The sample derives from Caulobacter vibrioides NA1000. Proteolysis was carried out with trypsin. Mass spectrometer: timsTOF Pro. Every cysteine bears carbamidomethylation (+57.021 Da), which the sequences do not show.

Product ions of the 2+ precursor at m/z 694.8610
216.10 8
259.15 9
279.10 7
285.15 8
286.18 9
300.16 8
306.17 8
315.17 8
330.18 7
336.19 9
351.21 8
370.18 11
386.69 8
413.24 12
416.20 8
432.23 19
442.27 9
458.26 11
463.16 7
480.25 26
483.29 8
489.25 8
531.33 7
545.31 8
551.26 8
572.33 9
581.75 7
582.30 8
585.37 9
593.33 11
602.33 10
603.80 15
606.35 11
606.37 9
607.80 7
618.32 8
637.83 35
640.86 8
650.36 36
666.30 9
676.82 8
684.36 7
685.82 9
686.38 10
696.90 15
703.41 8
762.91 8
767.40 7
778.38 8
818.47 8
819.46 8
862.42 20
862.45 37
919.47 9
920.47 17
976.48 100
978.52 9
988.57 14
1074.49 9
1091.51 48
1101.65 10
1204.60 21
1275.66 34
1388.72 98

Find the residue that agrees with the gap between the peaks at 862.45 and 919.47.
A gap of 57.02 fits glycine (G), residue mass 57.02.

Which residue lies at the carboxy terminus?
R = arginine.

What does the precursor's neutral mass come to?
1387.707 Da, calculated as (m/z − 1.00728) × 2.

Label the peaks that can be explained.
int(ALD): 300.16
b4: 413.24
y4: 480.25
y5: 593.33
y6: 650.36
b9-H2O: 778.38
y8: 862.45
y9: 919.47
y10: 976.48
y11-NH3: 1074.49
y11: 1091.51
y12: 1204.60
precursor: 1388.72

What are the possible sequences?
LALDGGPDGLAAYR
Assignment confidence: 0.99

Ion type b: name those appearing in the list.
b4.

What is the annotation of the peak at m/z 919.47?
m/z 919.47 is assigned as y9, that is, the last 9 residues (GPDGLAAYR), charge 1+.

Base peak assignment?
For m/z 976.48, the assignment is y10: the last 10 residues (GGPDGLAAYR), charge 1+.